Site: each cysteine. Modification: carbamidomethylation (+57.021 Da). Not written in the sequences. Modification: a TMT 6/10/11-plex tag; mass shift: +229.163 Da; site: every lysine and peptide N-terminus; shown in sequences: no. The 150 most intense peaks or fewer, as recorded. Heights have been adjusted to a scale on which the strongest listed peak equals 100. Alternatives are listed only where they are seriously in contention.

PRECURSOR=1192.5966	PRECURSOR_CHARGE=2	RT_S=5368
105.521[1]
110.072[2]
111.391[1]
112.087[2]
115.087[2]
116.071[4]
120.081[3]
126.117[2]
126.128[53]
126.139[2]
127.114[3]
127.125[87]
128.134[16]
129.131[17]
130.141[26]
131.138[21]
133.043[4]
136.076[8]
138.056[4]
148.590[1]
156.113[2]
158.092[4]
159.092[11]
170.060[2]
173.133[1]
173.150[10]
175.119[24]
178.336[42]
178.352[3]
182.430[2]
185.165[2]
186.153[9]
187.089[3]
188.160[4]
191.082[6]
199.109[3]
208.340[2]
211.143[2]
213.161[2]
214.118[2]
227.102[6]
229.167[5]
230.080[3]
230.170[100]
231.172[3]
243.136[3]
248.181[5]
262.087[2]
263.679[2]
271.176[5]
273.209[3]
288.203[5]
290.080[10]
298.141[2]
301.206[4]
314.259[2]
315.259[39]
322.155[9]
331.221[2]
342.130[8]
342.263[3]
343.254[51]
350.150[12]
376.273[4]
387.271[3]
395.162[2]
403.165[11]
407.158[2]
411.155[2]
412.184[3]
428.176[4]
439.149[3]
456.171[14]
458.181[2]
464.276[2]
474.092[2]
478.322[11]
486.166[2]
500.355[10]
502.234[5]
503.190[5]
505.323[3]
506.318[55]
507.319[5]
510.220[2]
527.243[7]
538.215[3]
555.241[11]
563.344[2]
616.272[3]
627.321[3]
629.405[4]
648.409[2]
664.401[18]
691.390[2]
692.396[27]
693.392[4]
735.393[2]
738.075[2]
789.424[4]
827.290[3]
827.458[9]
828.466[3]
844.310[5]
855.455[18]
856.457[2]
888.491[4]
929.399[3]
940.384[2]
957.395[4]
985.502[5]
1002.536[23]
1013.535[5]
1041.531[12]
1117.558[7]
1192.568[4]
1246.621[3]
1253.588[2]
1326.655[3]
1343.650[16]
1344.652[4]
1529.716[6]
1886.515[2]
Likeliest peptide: IYWYWPEDNVCELVIR
Match probability: 99%
PTMs: only the fixed ones | Chemical formula: C110[13C]4H163N24[15N]O29S | Monoisotopic mass: 2383.1874 Da | Mass error: -3.7 ppm | Matched intensity: 77% | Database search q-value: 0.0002 | Protein match: Titin (TTN, Q8WZ42) | Stretches of unproven order: none
Peaks accounted for:
112.087: R-NH3 immonium
126.117: reporter ion
126.128: reporter ion
127.125: reporter ion
128.134: reporter ion
129.131: reporter ion
130.141: reporter ion
131.138: reporter ion
133.043: C(cam) immonium
136.076: Y immonium
158.092: y1-NH3
159.092: W immonium
175.119: y1
185.165: int LV-CO
199.109: int PE-CO
213.161: int LV
214.118: int NV
227.102: int PE
230.170: tag ion
231.172: tag ion iso1
262.087: int CE-CO
271.176: y2-NH3
288.203: y2
290.080: int CE
315.259: a1
322.155: int YW-CO
342.130: int PED
343.254: b1
350.150: int YW
387.271: y3
403.165: int CEL
456.171: int PEDN
478.322: a2
500.355: y4
502.234: int VCEL
503.190: int NVCE
506.318: b2
507.319: b2 iso1
555.241: int PEDNV
629.405: y5
664.401: a3
692.396: b3
789.424: y6
855.455: b4
856.457: b4 iso1
888.491: y7
985.502: y8-NH3
1002.536: y8
1041.531: b5
1117.558: y9
1246.621: y10
1326.655: y11-NH3
1343.650: y11
1344.652: y11 iso1
1529.716: y12

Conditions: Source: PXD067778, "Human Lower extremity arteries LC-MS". Sample from Homo sapiens. Conditions of this sample: material: lower extremity artery. Digestion protease: trypsin. Recorded with HCD fragmentation (instrument: TripleTOF 5600).